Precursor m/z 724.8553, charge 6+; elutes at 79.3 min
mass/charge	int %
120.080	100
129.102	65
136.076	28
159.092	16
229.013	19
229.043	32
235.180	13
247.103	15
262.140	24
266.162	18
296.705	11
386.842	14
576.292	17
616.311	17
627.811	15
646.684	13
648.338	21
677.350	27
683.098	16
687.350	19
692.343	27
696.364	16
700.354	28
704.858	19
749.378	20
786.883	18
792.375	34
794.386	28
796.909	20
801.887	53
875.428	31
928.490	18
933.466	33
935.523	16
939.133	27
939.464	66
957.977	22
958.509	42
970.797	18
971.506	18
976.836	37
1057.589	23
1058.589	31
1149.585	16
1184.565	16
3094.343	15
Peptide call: KHQLLEADISAHEDRLKDLNSQADSLMTSSAFDTSQVKD (toss-up, 60%)
Observed mass: 4343.088 Da
Fragment ions: {"y2": 262.140, "y5": 576.292, "y6": 677.350, "y7": 792.375, "y11": 1184.565, "b2": 266.162, "b14^2": 794.386, "b25^3": 939.133, "b26^3": 976.836, "imm F": 120.080, "b25^3 isotope": 939.464}

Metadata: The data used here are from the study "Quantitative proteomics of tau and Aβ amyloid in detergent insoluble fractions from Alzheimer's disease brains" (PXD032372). The sample analysed here came from Homo sapiens. The sample: material: frontal cortex; clinical group: Alzheimer's disease. The proteins had been digested by Lys-N. MS/MS on Orbitrap Eclipse, fragmentation by HCD.